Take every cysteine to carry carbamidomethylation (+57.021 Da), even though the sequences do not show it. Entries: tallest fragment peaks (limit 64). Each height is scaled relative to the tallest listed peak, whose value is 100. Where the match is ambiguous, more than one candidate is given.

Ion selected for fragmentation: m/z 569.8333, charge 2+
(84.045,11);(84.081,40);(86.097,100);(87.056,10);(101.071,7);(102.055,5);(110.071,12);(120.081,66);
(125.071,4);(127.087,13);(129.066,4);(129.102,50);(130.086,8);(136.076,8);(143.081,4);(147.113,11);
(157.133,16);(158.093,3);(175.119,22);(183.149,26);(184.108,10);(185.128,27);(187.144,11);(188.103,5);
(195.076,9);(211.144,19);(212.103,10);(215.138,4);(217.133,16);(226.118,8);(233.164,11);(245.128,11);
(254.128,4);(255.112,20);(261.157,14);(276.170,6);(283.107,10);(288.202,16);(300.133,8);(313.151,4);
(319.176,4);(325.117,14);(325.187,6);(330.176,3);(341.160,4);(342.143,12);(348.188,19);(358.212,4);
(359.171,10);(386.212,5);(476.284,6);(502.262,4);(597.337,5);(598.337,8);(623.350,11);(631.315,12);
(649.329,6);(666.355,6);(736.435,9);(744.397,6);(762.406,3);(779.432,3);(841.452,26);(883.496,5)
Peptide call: IAIPINVQDR (confidence 99%)
Elemental formula: C50H87N15O15 | Bonds covered: 5 of 9 | Order taken from the database: I1-A2, N6-D9
Peak annotations:
mz,ion
84.045,imm. Q-NH3
86.097,imm. L/I
87.056,imm. N
101.071,imm. Q
157.133,a2
158.093,y1-NH3
175.119,y1
185.128,b2
325.187,internal PIN
631.315,y5
744.397,y6
841.452,y7

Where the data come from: Protein digestion was performed with trypsin. Dissociation method: HCD.